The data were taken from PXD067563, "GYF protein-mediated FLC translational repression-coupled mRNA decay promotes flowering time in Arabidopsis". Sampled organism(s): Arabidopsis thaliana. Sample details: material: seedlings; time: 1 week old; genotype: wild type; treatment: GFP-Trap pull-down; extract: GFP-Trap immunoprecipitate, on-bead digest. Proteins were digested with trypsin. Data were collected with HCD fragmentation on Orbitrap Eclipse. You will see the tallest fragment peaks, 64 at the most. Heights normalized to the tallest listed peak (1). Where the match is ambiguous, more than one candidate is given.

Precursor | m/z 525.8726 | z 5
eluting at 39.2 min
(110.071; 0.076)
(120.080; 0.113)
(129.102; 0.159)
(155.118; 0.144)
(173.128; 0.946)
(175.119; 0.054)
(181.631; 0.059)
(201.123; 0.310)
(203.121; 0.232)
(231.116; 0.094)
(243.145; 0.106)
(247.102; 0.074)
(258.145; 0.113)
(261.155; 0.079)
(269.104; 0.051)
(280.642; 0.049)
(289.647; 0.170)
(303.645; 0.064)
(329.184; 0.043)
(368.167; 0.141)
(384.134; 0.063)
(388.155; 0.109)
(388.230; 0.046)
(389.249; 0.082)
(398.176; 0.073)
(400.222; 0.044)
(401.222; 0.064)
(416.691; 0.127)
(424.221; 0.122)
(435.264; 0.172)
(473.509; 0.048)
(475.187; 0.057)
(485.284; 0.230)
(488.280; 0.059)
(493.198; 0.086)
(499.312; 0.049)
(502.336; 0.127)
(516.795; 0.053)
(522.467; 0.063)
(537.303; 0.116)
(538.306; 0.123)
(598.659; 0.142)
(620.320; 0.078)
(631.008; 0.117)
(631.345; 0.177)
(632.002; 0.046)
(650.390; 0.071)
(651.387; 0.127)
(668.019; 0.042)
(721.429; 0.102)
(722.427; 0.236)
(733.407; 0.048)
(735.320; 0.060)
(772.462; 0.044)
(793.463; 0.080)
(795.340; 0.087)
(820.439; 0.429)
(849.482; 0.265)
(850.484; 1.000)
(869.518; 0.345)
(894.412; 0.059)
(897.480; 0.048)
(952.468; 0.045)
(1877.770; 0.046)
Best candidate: HMHSLEPPYAHNDVKPGNVLLTR
Conf.: confident, 99%
Mods: none | Molecular formula: C116H181N35O33S | Intensity explained: 27% | Bond coverage: 12 of 22 | Order not fixed by the main ion series: H1-M2, H3-S4, P8-A10, H11-V14, G17-V19, L21-T22
Marked peaks: 110.071 is imm. H; 175.119 is y1+; 247.102 is b4++; 269.104 is b2+; 303.645 is b5++; 368.167 is b6++; 388.155 is b3-H2O+; 389.249 is y3+; 416.691 is b7++; 435.264 is y8++; 475.187 is b4-H2O+; 488.280 is y13+++; 493.198 is b4+; 499.312 is y9++; 502.336 is y4+; 522.467 is prec-NH3^5; 598.659 is y16+++; 631.008 is y17+++; 631.345 is y17+++ isotope; 735.320 is b6+; 772.462 is y7+; 869.518 is y8+; 897.480 is y16++
Likely also present: SLGAAIIYNK (2+), giving 201.123 is b2+; 258.145 is b3+; 261.155 is y2+; 329.184 is b4+; 424.221 is y3+; 537.303 is y4+; 650.390 is y5+; 721.429 is y6+; 849.482 is y8+